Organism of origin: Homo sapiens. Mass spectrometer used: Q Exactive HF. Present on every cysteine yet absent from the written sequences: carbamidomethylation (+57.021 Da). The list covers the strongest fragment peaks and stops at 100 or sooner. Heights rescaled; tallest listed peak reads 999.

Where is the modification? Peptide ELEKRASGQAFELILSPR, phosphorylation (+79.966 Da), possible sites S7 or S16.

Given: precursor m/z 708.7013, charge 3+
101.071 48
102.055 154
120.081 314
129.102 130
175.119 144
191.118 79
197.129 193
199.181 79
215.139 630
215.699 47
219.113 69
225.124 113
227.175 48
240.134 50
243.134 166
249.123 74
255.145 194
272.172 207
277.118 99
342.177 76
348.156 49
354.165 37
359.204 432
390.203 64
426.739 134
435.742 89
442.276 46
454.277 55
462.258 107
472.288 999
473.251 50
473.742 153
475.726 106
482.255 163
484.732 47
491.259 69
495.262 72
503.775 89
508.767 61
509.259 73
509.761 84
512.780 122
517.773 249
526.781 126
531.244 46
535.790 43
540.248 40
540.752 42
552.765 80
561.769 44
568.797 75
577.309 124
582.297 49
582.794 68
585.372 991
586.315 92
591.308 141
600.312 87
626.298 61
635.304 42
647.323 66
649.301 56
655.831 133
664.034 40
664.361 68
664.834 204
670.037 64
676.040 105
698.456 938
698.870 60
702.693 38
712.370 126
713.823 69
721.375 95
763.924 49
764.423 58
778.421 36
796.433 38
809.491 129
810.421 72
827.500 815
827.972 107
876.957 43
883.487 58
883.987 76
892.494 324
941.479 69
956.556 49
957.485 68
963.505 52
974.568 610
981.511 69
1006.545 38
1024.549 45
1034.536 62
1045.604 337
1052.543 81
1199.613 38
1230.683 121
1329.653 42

The site that agrees with y(4) at 472.288, y(5) at 585.372 and y(6) at 698.456 is S7 and not S16. The peptide is ELEKRAS(ph)GQAFELILSPR, with the modification on S7.

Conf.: high, 99%
Interpreted peaks:
  175.119 y(1)
  272.172 y(2)
  359.204 y(3)
  472.288 y(4)
  585.372 y(5)
  698.456 y(6)
  827.500 y(7)
  974.568 y(8)
  1045.604 y(9)
  1230.683 y(11)
  876.957 y(15)²⁺
  941.479 y(16)²⁺
  243.134 b(2)
  540.248 b(9)²⁺
  649.301 b(11)²⁺
  713.823 b(12)²⁺
  255.145 y(2)-NH3
  342.177 y(3)-NH3
  454.277 y(4)-H2O
  809.491 y(7)-H2O
  956.556 y(8)-H2O
  763.924 y(14)-H3PO4²⁺
  827.972 y(15)-H3PO4²⁺
  892.494 y(16)-H3PO4²⁺
  225.124 b(2)-H2O
  354.165 b(3)-H2O
  796.433 b(7)-H3PO4
  981.511 b(9)-H3PO4
  491.259 b(9)-H3PO4²⁺
  531.244 b(9)-H2O²⁺
  1052.543 b(10)-H3PO4
  526.781 b(10)-H3PO4²⁺
  1199.613 b(11)-H3PO4
  600.312 b(11)-H3PO4²⁺
  664.834 b(12)-H3PO4²⁺
  721.375 b(13)-H3PO4²⁺
  102.055 a(1)
  215.139 a(2)
  676.040 precursor-H3PO4³⁺
  702.693 precursor-H2O³⁺
  191.118 AF-CO internal
  199.181 LI-CO internal
  219.113 AF internal
  227.175 LI internal
  249.123 FE-CO internal
  277.118 FE internal
  348.156 AFE internal
  390.203 FEL internal
  101.071 immonium Q
  120.081 immonium F
  540.752 b(9)²⁺+i
  764.423 y(14)-H3PO4²⁺+i